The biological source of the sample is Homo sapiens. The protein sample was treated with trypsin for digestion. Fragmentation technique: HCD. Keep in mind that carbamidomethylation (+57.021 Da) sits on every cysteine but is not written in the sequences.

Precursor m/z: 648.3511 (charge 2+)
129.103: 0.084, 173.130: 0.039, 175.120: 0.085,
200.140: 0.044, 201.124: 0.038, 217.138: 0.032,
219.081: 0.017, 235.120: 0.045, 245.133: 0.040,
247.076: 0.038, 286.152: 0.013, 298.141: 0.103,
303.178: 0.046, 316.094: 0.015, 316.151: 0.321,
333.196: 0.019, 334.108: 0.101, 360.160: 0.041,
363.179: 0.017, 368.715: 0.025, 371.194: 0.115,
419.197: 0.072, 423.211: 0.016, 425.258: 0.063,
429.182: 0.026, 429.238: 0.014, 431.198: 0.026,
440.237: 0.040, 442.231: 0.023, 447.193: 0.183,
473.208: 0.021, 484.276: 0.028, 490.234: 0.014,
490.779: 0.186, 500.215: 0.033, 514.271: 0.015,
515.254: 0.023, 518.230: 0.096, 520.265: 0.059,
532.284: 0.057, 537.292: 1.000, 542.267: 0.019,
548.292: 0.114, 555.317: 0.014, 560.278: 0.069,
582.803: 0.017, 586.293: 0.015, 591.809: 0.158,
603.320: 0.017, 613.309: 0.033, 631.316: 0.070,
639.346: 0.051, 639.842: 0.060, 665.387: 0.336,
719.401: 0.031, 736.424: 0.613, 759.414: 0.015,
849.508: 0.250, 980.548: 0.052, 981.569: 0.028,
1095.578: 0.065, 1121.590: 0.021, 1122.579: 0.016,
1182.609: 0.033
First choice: LSDMLAKPHQR, probability 99%
Elemental formula: C55H94N18O16S
Cleavages seen: 10 of 10
Source protein: Pleckstrin homology domain-containing family G member 5 (PLEKHG5, O94827)
Protein positions: 477-487
Measured neutral mass: 1294.688 Da
Order not shown by the fragments: none
Fragment ions:
y1	175.12
y2	303.18
y3	440.24
y4	537.29
y5	665.39
y5(2+)	333.20
y6	736.42
y6(2+)	368.72
y7	849.51
y7(2+)	425.26
y8	980.55
y8(2+)	490.78
y9	1095.58
y9(2+)	548.29
y10	1182.61
y10(2+)	591.81
b2	201.12
b3	316.15
b4	447.19
b5	560.28
b6	631.32
b7	759.41
b10	1121.59
y2-NH3	286.15
y3-NH3	423.21
y4-NH3	520.27
y6-NH3	719.40
y10-H2O(2+)	582.80
b3-H2O	298.14
b4-H2O	429.18
b5-H2O	542.27
b6-H2O	613.31
a2	173.13
a4	419.20
a5	532.28
a6	603.32
p-H2O(2+)	639.35
p-NH3(2+)	639.84
int. AK	200.14
int. ML-CO	217.14
int. DM-CO	219.08
int. PH	235.12
int. ML	245.13
int. DM	247.08
int. SDM	334.11
int. DML	360.16
int. PHQ	363.18
int. DMLA	431.20